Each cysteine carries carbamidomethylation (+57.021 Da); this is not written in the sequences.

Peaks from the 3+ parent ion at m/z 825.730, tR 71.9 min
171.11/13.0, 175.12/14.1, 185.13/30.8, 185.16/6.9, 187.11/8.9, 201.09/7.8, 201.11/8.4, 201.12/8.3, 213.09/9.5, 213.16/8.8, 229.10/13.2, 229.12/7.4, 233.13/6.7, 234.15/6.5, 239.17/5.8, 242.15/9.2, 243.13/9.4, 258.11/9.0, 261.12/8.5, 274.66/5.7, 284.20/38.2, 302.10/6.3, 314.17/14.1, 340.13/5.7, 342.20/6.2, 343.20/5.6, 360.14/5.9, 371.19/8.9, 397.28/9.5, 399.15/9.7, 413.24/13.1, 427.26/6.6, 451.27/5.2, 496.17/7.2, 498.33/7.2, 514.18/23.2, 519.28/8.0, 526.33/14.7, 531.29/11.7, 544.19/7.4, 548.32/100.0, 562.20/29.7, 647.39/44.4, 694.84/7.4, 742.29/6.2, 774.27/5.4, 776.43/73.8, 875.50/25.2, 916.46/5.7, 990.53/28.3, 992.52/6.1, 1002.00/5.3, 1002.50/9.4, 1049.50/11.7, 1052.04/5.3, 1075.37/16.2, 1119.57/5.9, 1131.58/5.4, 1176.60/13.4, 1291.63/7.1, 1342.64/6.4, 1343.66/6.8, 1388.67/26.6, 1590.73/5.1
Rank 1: ALVLEPMMSDPDGEDVEVPYIR
ID confidence: 99%
Molecular formula: C108H171N25O37S2 | Calculated mass: 2474.1709 Da | Intensity explained: 74% | Backbone bonds with an ion: 16 of 21 | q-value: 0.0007 | Termini: one end was not made by the enzyme | Residues the ladder does not order: A1-L2, P6-M8, S9-D10, Y20-I21
Peak labels: 175.12 y1 | 185.13 b2 | 185.16 int. LV-28 | 201.11 int. PM-28 | 201.12 int. VE-28 | 213.09 int. DP | 213.16 int. LV | 229.10 int. PM | 229.12 int. VE | 233.13 int. PY-28 | 243.13 int. LE | 261.12 int. PY | 274.66 y4(2+) | 284.20 b3 | 302.10 int. DGE | 342.20 int. VLE | 360.14 int. PMM | 397.28 b4 | 399.15 int. PDGE | 451.27 y3 | 498.33 a5 | 514.18 int. PDGED | 526.33 b5 | 531.29 y4-17 | 548.32 y4 | 562.20 int. PMMSD | 647.39 y5 | 694.84 y12(2+) | 776.43 y6 | 875.50 y7 | 990.53 y8 | 1119.57 y9 | 1176.60 y10 | 1291.63 y11 | 1388.67 y12 | 1590.73 y14

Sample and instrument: Proteins were cut into peptides with trypsin. Fragmentation method: HCD.